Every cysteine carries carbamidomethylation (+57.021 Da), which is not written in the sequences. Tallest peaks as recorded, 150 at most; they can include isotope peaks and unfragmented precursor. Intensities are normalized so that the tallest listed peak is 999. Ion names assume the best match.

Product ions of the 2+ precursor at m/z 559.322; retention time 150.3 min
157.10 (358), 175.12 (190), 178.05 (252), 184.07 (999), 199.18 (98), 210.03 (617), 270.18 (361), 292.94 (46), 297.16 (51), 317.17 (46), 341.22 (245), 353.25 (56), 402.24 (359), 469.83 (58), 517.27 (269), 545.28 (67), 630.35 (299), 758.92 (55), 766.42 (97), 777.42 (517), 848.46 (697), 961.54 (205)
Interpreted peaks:
y1 +R	175.12
y3 +QV	402.24
y4 +D	517.27
y5 +I	630.35
y6 +F	777.42
y7 +A	848.46
y8 +I	961.54
b1 +[Carbamyl]-I	157.10
b2 +I	270.18
b3 +A	341.22
Peptide call: [Carbamyl]-IIAFIDQVR, probability 90%
Modifications: carbamylation on the N-terminus
Formula: C51H84N14O14
Intensity explained: 59%
Backbone bonds with an ion: 7 of 8
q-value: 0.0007
Protein: Apolipoprotein B-100 (apoba, A0A1S3SQ44)
Protein positions: 2597-2605
Species: Salmo salar
Observed mass: 1116.629 Da

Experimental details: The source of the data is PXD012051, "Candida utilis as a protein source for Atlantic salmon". The analysed material came from Salmo salar. Digestion enzyme: trypsin. Data were collected on Q Exactive.